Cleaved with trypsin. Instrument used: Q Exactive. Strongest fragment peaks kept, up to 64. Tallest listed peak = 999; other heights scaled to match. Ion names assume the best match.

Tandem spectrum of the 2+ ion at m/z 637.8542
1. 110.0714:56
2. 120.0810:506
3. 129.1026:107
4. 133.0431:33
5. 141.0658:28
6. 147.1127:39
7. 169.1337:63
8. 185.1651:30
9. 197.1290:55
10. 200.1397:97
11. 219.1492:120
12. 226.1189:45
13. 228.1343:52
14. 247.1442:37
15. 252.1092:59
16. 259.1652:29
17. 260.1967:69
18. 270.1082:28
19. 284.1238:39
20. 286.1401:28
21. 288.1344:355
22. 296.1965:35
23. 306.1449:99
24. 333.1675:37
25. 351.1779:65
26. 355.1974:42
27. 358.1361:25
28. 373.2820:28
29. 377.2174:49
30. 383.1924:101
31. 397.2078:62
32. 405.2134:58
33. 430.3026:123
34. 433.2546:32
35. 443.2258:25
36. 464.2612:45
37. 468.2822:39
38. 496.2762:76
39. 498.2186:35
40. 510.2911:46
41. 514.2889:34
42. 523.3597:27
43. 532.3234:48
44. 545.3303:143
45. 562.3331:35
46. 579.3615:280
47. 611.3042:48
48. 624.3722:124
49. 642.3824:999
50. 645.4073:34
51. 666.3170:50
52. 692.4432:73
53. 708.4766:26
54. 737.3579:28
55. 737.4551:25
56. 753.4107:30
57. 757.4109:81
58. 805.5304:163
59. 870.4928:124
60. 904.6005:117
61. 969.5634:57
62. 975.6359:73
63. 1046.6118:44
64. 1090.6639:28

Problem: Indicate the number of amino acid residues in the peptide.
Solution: 12 residues.

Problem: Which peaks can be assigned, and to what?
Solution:
120.0810 → imm. F
129.1026 → y1-H2O
141.0658 → b2-H2O
147.1127 → y1
219.1492 → int FV-CO
247.1442 → int FV
260.1967 → y2
270.1082 → int PN(+0.98)G
286.1401 → int N(+0.98)GI
288.1344 → b3-H2O
306.1449 → b3
373.2820 → y3
377.2174 → a4
383.1924 → int PN(+0.98)GI
405.2134 → b4
430.3026 → y4
496.2762 → int PN(+0.98)GII
545.3303 → y5
642.3824 → y6
757.4109 → y7
870.4928 → y8
969.5634 → y9

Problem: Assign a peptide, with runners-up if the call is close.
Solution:
1. GTFVIDPN(+0.98)GIIK: 99%

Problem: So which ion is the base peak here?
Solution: The signal at m/z 642.3824 is annotated y6: the last 6 residues (PNGIIK), charge 1+.

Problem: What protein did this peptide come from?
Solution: Alkyl hydroperoxide reductase C (ahpC, A0A0B7GXQ1, Treponema phagedenis), residues 124 to 135.